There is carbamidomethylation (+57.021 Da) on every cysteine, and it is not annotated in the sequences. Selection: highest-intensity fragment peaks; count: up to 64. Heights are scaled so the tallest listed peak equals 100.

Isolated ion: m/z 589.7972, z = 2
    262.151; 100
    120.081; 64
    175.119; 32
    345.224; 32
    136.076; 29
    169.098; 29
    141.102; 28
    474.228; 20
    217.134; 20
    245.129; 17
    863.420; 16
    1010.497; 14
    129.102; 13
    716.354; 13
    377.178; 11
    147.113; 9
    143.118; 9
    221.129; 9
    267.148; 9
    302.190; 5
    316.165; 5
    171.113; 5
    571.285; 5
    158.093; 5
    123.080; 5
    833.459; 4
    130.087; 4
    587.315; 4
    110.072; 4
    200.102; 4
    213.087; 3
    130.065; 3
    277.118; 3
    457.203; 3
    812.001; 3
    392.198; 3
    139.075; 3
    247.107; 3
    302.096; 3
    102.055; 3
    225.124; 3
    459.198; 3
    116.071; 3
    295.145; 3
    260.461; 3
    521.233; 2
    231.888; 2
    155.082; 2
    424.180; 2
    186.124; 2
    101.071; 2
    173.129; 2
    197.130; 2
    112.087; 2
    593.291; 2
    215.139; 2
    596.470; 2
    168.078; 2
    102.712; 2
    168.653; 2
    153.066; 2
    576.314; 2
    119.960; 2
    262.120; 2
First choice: APFFELPN(deam)SR (0.99)
Mods: deamidation on N8; Calculated monoisotopic mass: 1177.5768 Da; Explained intensity: 63%; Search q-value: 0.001; Protein match: thioredoxin-dependent peroxiredoxin (PTTT1_LOCUS13600, A0A8J9SIE3); Protein's organism: Phaeodactylum tricornutum; Residues the ladder does not order: A1-P2
Annotation: 175.119 [y1]; 262.151 [y2]; 377.178 [y3]; 474.228 [y4]; 587.315 [y5]; 716.354 [y6]; 863.420 [y7]; 1010.497 [y8]; 169.098 [b2]; 316.165 [b3]; 158.093 [y1-NH3]; 245.129 [y2-NH3]; 457.203 [y4-NH3]; 141.102 [a2]; 213.087 [int PN(deam)]; 267.148 [int FF-CO]; 277.118 [int FE]; 295.145 [int FF]; 392.198 [int PFF]; 102.055 [immonium E]; 112.087 [immonium R-NH3]; 120.081 [immonium F]

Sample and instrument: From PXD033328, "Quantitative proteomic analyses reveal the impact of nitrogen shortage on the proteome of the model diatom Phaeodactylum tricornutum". This one is from Phaeodactylum tricornutum. 20 µg protein stacked in NuPAGE gel, in-gel trypsin digestion, tip-based strong cation exchange into 4 fractions, C18 desalting; nanoLC (Reprosil C18, 140 min gradient) on Q Exactive HF, data-dependent MS/MS. Sample details: strain: Pt1 CCMP2561; material: cells; time: 7 days. The digesting enzyme was trypsin. The mass spectrometer used was Q Exactive HF, with HCD as the fragmentation method.